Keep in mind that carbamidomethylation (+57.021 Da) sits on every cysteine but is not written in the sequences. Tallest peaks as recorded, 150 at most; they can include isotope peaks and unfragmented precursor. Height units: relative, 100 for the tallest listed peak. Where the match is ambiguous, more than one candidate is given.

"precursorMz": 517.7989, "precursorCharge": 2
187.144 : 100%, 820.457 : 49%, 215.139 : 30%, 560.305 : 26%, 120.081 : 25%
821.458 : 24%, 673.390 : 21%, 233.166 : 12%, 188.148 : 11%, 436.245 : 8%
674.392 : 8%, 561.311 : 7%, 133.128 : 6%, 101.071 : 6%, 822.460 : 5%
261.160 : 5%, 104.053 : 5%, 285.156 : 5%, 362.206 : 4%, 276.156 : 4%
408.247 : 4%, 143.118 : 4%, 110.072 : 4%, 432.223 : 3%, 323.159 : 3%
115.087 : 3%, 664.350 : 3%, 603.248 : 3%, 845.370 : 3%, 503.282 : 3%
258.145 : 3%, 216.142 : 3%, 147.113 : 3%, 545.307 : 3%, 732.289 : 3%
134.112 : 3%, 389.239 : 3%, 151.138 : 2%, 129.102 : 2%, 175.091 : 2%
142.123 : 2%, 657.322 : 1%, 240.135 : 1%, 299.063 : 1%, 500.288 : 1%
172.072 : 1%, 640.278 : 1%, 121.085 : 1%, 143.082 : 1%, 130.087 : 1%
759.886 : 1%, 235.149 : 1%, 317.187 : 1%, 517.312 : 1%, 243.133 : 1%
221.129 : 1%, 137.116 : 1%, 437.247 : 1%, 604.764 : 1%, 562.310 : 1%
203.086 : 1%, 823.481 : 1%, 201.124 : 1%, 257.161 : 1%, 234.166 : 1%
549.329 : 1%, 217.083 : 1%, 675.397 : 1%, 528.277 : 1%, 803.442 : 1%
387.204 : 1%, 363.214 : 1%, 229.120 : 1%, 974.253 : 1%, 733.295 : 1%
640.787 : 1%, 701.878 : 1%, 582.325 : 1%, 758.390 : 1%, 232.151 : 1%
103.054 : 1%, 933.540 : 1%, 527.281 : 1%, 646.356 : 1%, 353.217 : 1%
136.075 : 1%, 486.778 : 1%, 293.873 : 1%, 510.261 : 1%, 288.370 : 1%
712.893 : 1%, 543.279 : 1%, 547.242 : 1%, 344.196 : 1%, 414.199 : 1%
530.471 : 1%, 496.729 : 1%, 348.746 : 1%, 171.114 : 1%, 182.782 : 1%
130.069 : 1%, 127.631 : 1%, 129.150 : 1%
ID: TLFIGNLEK (very strong, 99%)
Modifications: none
Chemical formula: C48H79N11O14
Theoretical neutral mass: 1033.5808 Da
Precursor error: +2.4 ppm
Explained intensity: 78%
From protein: Msx2-interacting protein (SPEN, Q96T58)
Position in protein: 439-447
Protein's organism: Homo sapiens
Measured neutral mass: 1033.583 Da
Residues the ladder does not order: none
Labelled peaks: y1 = 147.11 | y2 = 276.16 | y3 = 389.24 | y4 = 503.28 | y5 = 560.31 | y6 = 673.39 | y7 = 820.46 | y8 = 933.54 | b2 = 215.14 | b3 = 362.21 | b6 = 646.36 | y1-18 = 129.10 | y1-17 = 130.09 | y2-18 = 258.15 | y5-17 = 543.28 | b3-18 = 344.20 | a2 = 187.14 | internal IG-28 = 143.12 | internal IG = 171.11 | internal GN = 172.07 | internal LF-28 = 233.17 | internal LE = 243.13 | internal LF = 261.16 | internal IGN = 285.16 | internal GNLE = 414.20 | internal FIGN = 432.22 | imm(F) = 120.08 | imm(F) M+1 = 121.09 | a2 M+1 = 188.15 | b2 M+1 = 216.14 | internal LF-28 M+1 = 234.17 | y5 M+1 = 561.31 | y5 M+2 = 562.31 | y6 M+1 = 674.39 | y6 M+2 = 675.40 | y7 M+1 = 821.46 | y7 M+2 = 822.46

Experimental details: The sample is from Homo sapiens. Protease for the digest: trypsin. Frag. method: HCD.